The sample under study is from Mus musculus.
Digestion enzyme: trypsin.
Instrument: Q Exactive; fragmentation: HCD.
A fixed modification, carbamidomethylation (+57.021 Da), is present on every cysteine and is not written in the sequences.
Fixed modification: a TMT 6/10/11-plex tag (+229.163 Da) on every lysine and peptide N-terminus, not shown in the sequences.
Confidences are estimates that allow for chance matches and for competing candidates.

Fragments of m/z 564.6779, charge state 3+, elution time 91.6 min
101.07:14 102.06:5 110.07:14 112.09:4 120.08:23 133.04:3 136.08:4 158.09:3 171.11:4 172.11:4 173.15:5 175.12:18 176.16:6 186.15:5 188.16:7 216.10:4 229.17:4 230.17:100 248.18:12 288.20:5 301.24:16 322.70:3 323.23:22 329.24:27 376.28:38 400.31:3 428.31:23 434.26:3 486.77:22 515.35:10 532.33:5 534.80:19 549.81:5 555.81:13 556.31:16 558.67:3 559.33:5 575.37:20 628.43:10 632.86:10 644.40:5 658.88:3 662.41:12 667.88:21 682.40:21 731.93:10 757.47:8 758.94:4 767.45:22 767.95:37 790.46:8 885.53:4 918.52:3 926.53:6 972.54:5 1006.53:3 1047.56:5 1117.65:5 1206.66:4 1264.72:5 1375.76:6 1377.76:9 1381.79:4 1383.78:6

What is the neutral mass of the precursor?
That works out to 1691.012 Da: (m/z − 1.00728) × 3.

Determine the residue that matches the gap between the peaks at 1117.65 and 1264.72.
Difference 147.07, in line with phenylalanine (F) (residue mass 147.07).

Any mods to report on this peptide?
No modification to report.

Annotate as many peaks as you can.
101.07 = immonium Q | 102.06 = immonium E | 112.09 = immonium R-17 | 120.08 = immonium F | 230.17 = whole tag | 301.24 = a(1) | 323.23 = y(3)^2+ | 329.24 = b(1) | 376.28 = y(1) | 400.31 = a(2) | 428.31 = b(2) | 515.35 = y(2)-17 | 558.67 = p-18^3+ | 559.33 = y(7)^2+ | 575.37 = b(3) | 628.43 = y(3)-17 | 632.86 = y(8)^2+ | 644.40 = b(4)-18 | 658.88 = b(9)^2+ | 662.41 = b(4) | 682.40 = y(9)^2+ | 757.47 = y(4)-17 | 790.46 = b(5) | 885.53 = y(5)-17 | 918.52 = b(6) | 1047.56 = b(7) | 1117.65 = y(7) | 1264.72 = y(8)

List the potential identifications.
VVFSQQELRK
Confidence in the match: almost certain, 99%

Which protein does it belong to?
Methionine-R-sulfoxide reductase B3, mitochondrial (Msrb3, Q8BU85), residues 103 to 112.

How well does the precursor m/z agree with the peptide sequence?
The calculated m/z is 564.6785, so the error is -1.0 ppm.

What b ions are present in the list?
b1, b2, b3, b4, b5, b6, b7 and b9.

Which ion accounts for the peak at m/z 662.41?
You are looking at b(4) at m/z 662.41, which corresponds to the first 4 residues (VVFS), charge 1+.